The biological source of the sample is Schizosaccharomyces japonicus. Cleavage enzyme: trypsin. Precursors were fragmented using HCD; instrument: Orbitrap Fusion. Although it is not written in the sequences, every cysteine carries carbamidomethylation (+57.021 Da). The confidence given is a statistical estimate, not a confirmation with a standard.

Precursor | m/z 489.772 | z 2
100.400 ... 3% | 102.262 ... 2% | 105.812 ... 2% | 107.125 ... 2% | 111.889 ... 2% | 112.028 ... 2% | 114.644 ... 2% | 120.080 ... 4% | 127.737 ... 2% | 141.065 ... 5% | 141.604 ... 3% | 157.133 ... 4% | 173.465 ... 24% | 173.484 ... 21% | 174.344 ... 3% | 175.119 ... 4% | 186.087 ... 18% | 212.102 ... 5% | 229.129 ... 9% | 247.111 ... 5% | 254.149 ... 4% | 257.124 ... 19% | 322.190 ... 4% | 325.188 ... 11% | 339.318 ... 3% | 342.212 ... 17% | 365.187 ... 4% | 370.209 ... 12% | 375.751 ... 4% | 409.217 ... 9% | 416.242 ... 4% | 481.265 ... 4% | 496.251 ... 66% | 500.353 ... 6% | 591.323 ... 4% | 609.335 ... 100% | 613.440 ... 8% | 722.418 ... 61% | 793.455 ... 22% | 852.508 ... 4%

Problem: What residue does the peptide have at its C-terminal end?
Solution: That is arginine (R).

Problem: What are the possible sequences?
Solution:
* GGAALLSSFR (prob. 99%)

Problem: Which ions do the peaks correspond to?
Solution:
175.119: y1
322.190: y2
409.217: y3
496.251: y4
609.335: y5
722.418: y6
793.455: y7
186.087: b3
257.124: b4
370.209: b5
591.323: y5-H2O
229.129: a4
342.212: a5
120.080: imm F

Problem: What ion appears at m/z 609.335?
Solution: Peak m/z 609.335 -> y5: the last 5 residues (LSSFR), charge 1+.

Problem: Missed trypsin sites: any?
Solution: There are none.

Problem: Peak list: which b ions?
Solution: b3, b4 and b5.